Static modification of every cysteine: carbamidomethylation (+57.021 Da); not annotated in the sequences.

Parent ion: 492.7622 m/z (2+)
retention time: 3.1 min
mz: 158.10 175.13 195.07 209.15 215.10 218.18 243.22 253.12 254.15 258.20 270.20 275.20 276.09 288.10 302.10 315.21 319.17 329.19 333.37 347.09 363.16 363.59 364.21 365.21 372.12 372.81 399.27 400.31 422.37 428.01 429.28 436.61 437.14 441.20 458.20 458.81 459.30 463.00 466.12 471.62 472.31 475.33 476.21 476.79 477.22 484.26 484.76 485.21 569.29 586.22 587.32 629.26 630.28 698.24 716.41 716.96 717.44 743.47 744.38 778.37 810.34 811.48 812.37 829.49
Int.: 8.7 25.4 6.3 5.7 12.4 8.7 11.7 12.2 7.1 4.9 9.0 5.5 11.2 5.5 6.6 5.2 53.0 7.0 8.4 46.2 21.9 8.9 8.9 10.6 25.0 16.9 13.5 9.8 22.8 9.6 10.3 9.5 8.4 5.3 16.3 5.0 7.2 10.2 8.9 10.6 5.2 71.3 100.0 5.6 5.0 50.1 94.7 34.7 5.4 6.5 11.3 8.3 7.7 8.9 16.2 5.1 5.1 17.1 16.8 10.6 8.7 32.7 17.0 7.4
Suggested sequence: IREQGPER (confidence 90%)
PTMs: none; Formula: C40H69N15O14; Monoisotopic mass: 983.5148 Da; Intensity explained: 15%; Bonds covered: 4 of 7; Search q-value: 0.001; Protein's organism: Prymnesium parvum; Neutral mass: 983.510 Da; Order not shown by the fragments: I1-R2, G5-E7
Explained peaks:
- 175.13: y1
- 458.20: y4
- 586.22: y5
- 270.20: b2
- 399.27: b3
- 810.34: b7
- 158.10: y1-17
- 441.20: y4-17
- 569.29: y5-17
- 253.12: b2-17
- 484.26: prec-18^2

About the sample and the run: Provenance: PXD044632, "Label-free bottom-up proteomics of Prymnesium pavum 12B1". This sample is of Prymnesium parvum origin. The sample: strain: 12B1; material: lyophilized cell pellet; extract: tryptic peptides (urea/SDS lysate). Protein digestion was performed with trypsin. Run on Orbitrap Fusion, fragmented with CID. Fragment tolerance: 0.5 m/z.